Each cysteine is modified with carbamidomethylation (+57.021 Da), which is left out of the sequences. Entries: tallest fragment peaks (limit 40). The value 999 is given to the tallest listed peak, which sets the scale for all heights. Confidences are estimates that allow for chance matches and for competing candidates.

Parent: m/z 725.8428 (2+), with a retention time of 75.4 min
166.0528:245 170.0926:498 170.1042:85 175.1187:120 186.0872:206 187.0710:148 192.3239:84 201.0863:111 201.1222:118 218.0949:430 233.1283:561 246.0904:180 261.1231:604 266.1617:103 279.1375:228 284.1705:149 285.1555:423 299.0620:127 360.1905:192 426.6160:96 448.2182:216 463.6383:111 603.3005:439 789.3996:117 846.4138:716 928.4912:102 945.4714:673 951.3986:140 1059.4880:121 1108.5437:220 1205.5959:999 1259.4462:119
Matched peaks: 284.1705 y2 +HK; 789.3996 y7; 846.4138 y8 +G; 945.4714 y9 +V; 1108.5437 y10 +Y; 1205.5959 y11 +P; 603.3005 y11^2+; 246.0904 b2 +NM; 266.1617 y2-H2O; 218.0949 a2; 187.0710 internal GE; 233.1283 internal PY-CO; 261.1231 internal PY; 360.1905 internal PYV
Proposed peptide: NMPYVGESAFAHK 0.99
PTMs: none; Share of listed intensity explained: 64%; Bonds covered: 6 of 12; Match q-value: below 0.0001; Source protein: (R)-citramalate synthase (cimA, O66682); Protein positions: 288-300; Measured neutral mass: 1449.671 Da

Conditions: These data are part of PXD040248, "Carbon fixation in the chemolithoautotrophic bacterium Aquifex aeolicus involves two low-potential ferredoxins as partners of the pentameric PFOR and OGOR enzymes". The sample derives from Aquifex aeolicus. Conditions of this sample: strain: VF5; material: cells; medium: SME mineral medium with thiosulfate under H2/CO2; time: late exponential phase; extract: total protein extract (5% SDS), S-Trap digestion. Cleavage enzyme: trypsin. Acquisition details: instrument Q Exactive, fragmentation HCD.